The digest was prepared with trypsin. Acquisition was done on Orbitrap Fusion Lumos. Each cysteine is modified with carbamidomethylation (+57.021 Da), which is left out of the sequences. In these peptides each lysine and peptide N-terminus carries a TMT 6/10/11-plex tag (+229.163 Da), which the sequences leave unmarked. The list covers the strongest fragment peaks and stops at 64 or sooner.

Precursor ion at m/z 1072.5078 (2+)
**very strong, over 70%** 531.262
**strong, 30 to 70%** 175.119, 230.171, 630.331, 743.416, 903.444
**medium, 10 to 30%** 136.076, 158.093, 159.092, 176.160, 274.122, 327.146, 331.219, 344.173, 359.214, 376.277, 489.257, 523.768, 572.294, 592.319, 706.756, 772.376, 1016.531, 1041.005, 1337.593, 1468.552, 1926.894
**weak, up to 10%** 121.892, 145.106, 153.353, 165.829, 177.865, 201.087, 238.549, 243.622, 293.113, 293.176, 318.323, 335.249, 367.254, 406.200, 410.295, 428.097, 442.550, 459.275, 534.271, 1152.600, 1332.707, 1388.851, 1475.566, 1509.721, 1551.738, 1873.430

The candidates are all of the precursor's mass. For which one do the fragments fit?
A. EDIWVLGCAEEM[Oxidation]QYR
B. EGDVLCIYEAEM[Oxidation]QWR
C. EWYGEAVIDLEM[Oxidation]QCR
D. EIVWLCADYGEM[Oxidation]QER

B, i.e. EGDVLCIYEAEM[Oxidation]QWR. The b and y ion matches total 2 for A, 8 for B, 2 for C and 2 for D.

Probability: 0.99
Ions assigned: 175.119 y1, 489.257 y3, 359.214 b1, 531.262 b3, 630.331 b4, 743.416 b5, 903.444 b6, 1016.531 b7, 158.093 y1-NH3, 344.173 y2-NH3, 572.294 y4-CH4SO, 772.376 y6-CH4SO, 1337.593 y10-CH4SO, 331.219 a1, 201.087 internal-EA, 274.122 internal-LC, 293.113 internal-YE, 406.200 internal-IYE, 136.076 Imm-Y, 159.092 Imm-W, 230.171 intact tag